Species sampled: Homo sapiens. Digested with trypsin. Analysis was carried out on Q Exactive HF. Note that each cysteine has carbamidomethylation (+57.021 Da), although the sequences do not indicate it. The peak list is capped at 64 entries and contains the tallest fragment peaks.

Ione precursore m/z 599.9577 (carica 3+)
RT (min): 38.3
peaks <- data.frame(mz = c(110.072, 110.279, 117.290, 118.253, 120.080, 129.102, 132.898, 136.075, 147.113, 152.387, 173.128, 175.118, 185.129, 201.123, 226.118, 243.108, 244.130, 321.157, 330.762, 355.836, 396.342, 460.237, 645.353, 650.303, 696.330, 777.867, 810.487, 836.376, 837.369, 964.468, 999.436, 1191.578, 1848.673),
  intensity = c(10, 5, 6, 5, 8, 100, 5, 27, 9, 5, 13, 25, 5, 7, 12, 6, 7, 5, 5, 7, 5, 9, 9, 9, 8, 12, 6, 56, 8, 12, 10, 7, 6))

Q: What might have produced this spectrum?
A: DKYAENLKGESAMWR - near certain, 99%

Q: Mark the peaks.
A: {"136.075": "imm(Y)", "175.118": "y1", "226.118": "b2-H2O", "244.130": "b2", "650.303": "y5", "696.330": "y12 2+", "777.867": "y13 2+", "836.376": "y7", "964.468": "y8", "1191.578": "y10"}

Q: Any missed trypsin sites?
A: No cut occurred after K2 and K8, so the count is 2.

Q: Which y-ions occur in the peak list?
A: y1, y5, y7, y8, y10, y12 and y13.

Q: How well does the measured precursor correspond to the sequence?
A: Theory gives m/z 599.9578; the error is then -0.2 ppm.

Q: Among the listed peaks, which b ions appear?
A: b2.